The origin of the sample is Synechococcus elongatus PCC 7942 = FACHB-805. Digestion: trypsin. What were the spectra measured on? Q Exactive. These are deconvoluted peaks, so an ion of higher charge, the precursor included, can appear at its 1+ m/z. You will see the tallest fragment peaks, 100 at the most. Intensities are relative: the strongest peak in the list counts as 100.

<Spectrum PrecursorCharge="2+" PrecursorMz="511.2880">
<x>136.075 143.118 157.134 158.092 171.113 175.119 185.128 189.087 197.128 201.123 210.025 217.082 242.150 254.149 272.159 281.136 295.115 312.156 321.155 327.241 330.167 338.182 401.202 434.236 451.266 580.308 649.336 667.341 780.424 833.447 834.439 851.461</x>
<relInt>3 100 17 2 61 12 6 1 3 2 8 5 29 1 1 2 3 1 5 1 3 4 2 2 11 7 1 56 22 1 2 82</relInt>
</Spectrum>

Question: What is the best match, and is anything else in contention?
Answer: AVALSELYR
Confidence: 0.99

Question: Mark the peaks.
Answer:
mz,ion
136.075,immonium Y
143.118,a2
157.134,int(AL-CO)
158.092,y1-NH3
171.113,b2
175.119,y1
185.128,int(AL)
189.087,int(SE-CO)
201.123,int(LS)
217.082,int(SE)
242.150,b3
254.149,int(ALS-H2O)
272.159,int(ALS)
312.156,int(LSE-H2O)
321.155,y2-NH3
330.167,int(LSE)
338.182,y2
401.202,int(ALSE)
434.236,y3-NH3
451.266,y3
580.308,y4
649.336,y5-H2O
667.341,y5
780.424,y6
833.447,y7-H2O
834.439,y7-NH3
851.461,y7

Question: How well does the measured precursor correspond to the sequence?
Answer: We calculate m/z 511.2875, so the error is +1.0 ppm.

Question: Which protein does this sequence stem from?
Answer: Phycobilisome rod linker polypeptide (Synpcc7942_1049, Q31PE0), residues 75 to 83; the same sequence is also encoded elsewhere (other genes: 1).

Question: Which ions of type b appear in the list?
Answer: b2 and b3.

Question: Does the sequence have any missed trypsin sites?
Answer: No.